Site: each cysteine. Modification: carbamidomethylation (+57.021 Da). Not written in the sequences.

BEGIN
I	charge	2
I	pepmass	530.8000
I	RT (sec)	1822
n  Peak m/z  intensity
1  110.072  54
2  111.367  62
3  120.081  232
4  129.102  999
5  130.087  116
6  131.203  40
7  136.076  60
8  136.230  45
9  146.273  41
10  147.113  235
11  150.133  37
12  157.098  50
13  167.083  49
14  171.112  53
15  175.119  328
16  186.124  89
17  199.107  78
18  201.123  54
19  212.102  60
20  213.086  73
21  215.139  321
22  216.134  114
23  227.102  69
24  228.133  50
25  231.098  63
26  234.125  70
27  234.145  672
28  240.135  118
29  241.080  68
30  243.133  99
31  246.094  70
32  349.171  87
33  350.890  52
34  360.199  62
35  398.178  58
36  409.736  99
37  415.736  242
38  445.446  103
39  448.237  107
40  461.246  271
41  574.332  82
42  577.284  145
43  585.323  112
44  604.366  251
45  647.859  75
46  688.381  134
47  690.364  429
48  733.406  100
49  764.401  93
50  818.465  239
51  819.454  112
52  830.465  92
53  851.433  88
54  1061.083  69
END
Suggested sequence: LEKLEVDSK, 99%
Modified residues: none; Theoretical neutral mass: 1059.5812 Da; Error: +4.0 ppm; Share of listed intensity explained: 48%; Bonds covered: 7 of 8; Source protein: EF-hand calcium-binding domain-containing protein 7 (EFCAB7, A8K855); Residues: 179-187; Organism: Homo sapiens; Order taken from the database: L1-E2
Assignments:
mz,ion
129.102,y_1-18
130.087,y_1-17
147.113,y_1
215.139,a_2
216.134,y_2-18
234.145,y_2
243.133,b_2
349.171,y_3
409.736,y_7(2+)
448.237,y_4
577.284,y_5
690.364,y_6
818.465,y_7

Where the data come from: This one is from Homo sapiens. Fragmentation method: HCD.